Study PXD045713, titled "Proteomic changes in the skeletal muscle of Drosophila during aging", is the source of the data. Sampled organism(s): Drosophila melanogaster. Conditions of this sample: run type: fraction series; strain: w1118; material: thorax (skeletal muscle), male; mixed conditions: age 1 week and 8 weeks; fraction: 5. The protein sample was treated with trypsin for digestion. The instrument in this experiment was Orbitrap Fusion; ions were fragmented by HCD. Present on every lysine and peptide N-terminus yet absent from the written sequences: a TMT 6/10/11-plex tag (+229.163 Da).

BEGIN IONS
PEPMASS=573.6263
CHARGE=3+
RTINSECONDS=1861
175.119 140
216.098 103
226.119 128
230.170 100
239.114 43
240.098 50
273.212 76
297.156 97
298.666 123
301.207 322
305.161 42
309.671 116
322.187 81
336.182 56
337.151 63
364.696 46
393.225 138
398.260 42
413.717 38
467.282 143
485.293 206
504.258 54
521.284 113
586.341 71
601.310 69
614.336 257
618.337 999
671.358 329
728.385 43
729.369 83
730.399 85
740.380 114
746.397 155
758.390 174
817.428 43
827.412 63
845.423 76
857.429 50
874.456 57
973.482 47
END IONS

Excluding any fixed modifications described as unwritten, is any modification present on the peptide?
No, there is none to report.

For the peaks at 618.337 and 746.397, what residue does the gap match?
That is a gap of 128.060, so it matches glutamine (Q) (residue mass 128.059).

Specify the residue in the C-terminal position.
Arginine, i.e. R.

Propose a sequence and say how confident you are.
APSEGSSQQPQAFR - very high

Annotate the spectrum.
y5 (618.34), b5 (671.36), b1 (301.21), b4 (614.34), b3 (485.29), b6 (758.39), y6 (746.40), b3-H2O (467.28), y1 (175.12), y3 (393.23), internal QP (226.12), y5^2+ (309.67), b6-H2O (740.38), y4 (521.28), internal SQ (216.10), tag ion (230.17), internal PQA (297.16), a6 (730.40), y6-NH3 (729.37), y2 (322.19), b7 (845.42), a1 (273.21), a4 (586.34), y5-NH3 (601.31), b7-H2O (827.41), y7 (874.46), y4-NH3 (504.26), y7-NH3 (857.43), b8 (973.48), a7 (817.43), y2-NH3 (305.16), b2 (398.26)

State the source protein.
Zormin, isoform J (zormin, M9PBJ1), residues 3377 to 3390; it is shared, with other genes numbering 1.

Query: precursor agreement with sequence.
The m/z should be 573.6268 in theory, so the error is -0.9 ppm.